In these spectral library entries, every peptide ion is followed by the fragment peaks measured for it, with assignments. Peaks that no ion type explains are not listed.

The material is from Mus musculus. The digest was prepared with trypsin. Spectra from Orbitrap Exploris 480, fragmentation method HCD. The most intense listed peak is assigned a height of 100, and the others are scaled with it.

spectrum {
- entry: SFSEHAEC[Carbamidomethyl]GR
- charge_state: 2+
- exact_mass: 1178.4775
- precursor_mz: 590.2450
110.071: 46 imm. H; 120.081: 15 imm. F; 175.119: 10 y_1; 199.071: 6 internal SE-H2O; 207.113: 100 a_2; 209.103: 6 internal HA;
217.081: 26 internal SE; 232.140: 6 y_2; 235.107: 31 b_2; 304.129: 14 b_3-H2O; 322.140: 11 b_3; 354.140: 8 internal SEH;
365.157: 70 y_6^2; 392.171: 21 y_3; 420.673: 10 y_7-H2O^2; 429.678: 8 y_7^2; 464.190: 7 y_8-H2O^2; 473.195: 38 y_8^2;
521.212: 36 y_4; 546.730: 14 y_9^2; 560.248: 12 a_5; 581.238: 8 precursor-H2O^2; 588.239: 7 b_5; 592.250: 96 y_5;
712.287: 6 y_6-NH3; 729.308: 67 y_6; 858.351: 24 y_7; 945.382: 66 y_8
}
Confidence in the match: 0.99

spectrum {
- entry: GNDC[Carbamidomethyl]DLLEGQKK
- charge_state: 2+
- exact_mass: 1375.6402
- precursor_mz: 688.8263
129.102: 100 y_1-H2O; 130.086: 21 y_1-NH3; 133.043: 16 imm. C(cam); 147.112: 34 y_1; 155.045: 20 b_2-NH3; 172.071: 47 b_2;
269.088: 15 b_3-H2O; 270.071: 19 b_3-NH3; 275.207: 37 y_2; 276.064: 24 internal DC[Carbamidomethyl]; 287.099: 43 b_3; 391.091: 29 internal DC[Carbamidomethyl]D;
460.287: 75 y_4; 545.130: 14 b_5-NH3; 545.782: 22 y_9^2; 571.321: 21 y_5-H2O; 589.330: 70 y_5; 603.294: 22 y_10^2;
660.312: 16 y_11^2; 680.314: 14 precursor-NH3^2; 702.413: 83 y_6; 815.499: 59 y_7; 930.525: 62 y_8; 1090.553: 33 y_9;
1205.581: 29 y_10
}
Confidence in the match: 0.99

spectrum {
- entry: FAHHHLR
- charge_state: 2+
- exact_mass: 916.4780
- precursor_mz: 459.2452
110.071: 100 imm. H; 120.081: 16 imm. F; 175.119: 21 y_1; 223.155: 8 internal HL-CO; 251.151: 14 internal HL; 275.125: 23 internal HH;
281.664: 12 y_4^2; 350.193: 26 y_5^2; 356.174: 8 b_3; 385.713: 9 y_6^2; 425.262: 26 y_3; 562.320: 43 y_4;
699.382: 11 y_5
}
Confidence in the match: 0.95

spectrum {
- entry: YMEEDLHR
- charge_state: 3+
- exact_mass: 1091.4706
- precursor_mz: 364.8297
110.071: 33 imm. H; 136.076: 100 imm. Y; 158.093: 8 y_1-NH3; 175.119: 58 y_1; 312.177: 17 y_2; 390.685: 9 y_6-H2O^2;
425.260: 13 y_3; 540.281: 24 y_4; 669.329: 13 y_5; 798.375: 12 y_6
}
Confidence in the match: 0.99